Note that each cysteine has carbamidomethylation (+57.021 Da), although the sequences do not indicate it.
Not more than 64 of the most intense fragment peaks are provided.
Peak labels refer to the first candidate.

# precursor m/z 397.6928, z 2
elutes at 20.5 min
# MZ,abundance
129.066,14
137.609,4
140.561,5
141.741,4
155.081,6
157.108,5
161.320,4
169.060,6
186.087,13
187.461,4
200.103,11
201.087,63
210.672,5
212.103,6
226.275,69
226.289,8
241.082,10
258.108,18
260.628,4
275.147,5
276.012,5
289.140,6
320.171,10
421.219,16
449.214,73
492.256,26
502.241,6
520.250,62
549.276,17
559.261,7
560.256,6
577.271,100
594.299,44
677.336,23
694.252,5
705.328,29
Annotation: {"320.17": "b2+ +RY", "449.21": "b3+ +E", "520.25": "b4+ +A", "260.63": "b4++", "577.27": "b5+ +G", "289.14": "b5++", "705.33": "b6+ +Q", "200.10": "y2-H2O+", "201.09": "y2-NH3+", "258.11": "y3-NH3+", "502.24": "b4-H2O+", "559.26": "b5-H2O+", "421.22": "a3+", "492.26": "a4+", "549.28": "a5+", "677.34": "a6+", "129.07": "int. AG", "186.09": "int. GQ"}
Sequences that fit:
  RYEAGQA	fairly high, 95%
Precursor error: -1.0 ppm
Share of listed intensity explained: 71%
Bond coverage: 5 of 6
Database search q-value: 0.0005
Source protein: 40S ribosomal protein S4 (CHLRE_06g308250v5, A8IMP6)
Precursor neutral mass: 793.371 Da

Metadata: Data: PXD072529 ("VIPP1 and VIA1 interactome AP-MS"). The study's record names Synechocystis sp. PCC 6803 and Chlamydomonas reinhardtii. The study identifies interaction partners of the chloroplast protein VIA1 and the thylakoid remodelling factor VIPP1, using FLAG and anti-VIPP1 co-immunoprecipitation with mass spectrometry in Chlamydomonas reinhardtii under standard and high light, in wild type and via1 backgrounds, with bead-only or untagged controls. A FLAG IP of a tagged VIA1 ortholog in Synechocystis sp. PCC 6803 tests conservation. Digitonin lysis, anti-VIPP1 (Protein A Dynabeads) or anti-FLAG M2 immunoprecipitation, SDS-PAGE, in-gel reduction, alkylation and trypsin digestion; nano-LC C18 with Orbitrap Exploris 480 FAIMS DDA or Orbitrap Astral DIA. The enzyme used for digestion was trypsin. Ion dissociation was performed by HCD.